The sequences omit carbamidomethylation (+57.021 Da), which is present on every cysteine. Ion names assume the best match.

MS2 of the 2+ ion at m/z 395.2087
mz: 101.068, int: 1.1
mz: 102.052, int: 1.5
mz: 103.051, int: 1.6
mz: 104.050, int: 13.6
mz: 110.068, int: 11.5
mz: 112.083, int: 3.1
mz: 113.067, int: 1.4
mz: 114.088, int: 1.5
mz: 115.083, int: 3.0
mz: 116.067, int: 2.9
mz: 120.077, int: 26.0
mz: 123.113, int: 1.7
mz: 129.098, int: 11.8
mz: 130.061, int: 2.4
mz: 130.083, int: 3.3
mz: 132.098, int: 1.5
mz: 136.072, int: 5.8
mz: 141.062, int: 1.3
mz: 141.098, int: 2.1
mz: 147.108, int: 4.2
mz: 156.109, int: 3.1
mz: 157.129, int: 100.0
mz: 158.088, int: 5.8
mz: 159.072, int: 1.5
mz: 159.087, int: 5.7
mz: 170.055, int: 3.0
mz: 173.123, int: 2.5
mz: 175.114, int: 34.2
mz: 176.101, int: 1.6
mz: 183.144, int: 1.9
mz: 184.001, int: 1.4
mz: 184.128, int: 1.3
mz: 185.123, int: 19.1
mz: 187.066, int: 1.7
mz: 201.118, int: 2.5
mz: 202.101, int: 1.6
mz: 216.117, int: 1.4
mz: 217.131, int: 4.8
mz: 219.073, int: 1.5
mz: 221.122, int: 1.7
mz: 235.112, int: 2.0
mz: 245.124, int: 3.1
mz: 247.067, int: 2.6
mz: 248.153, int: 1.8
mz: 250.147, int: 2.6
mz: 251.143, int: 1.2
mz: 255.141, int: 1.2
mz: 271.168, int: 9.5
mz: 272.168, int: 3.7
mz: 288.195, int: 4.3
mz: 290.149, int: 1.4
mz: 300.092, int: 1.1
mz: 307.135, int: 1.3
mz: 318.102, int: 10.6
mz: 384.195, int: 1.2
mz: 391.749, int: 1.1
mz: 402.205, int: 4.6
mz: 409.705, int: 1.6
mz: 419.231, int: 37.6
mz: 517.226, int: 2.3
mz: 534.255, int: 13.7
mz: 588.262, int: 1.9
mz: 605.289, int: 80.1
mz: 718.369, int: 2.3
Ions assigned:
| m/z | ion |
|---|---|
| 517.226 | y5-NH3 |
| 534.255 | y5 |
| 588.262 | y6-NH3 |
| 605.289 | y6 |
| 718.369 | y7 |
Candidate: ALATDGNK
Probability: 0.90
Modified residues: none
Formula: C32H56N10O13
Theoretical neutral mass: 788.4028 Da
Precursor mass error: +0.0 ppm
Source protein: Interferon-related developmental regulator 1 (Ifrd1, P19182)
Taxon: Mus musculus
Order not fixed by the main ion series: T4-K8

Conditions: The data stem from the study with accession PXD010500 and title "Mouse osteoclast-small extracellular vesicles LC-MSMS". Material from Mus musculus was analysed. Serial centrifugation of culture supernatant, 100,000 g pellet; NP-40 lysis, DTT/iodoacetamide, two-step trypsin digestion; C18 nanoLC 220 min gradient, Q Exactive data-dependent top15 HCD. Experimental condition: strain: RAW264.7; material: small extracellular vesicles from maturing osteoclasts; treatment: RANKL 100 ng/mL and M-CSF 10 ng/mL; medium: alpha-MEM with 10% FBS; extract: 100,000 g pellet, tryptic digest. Proteolysis was carried out with trypsin. Spectrometer: Q Exactive.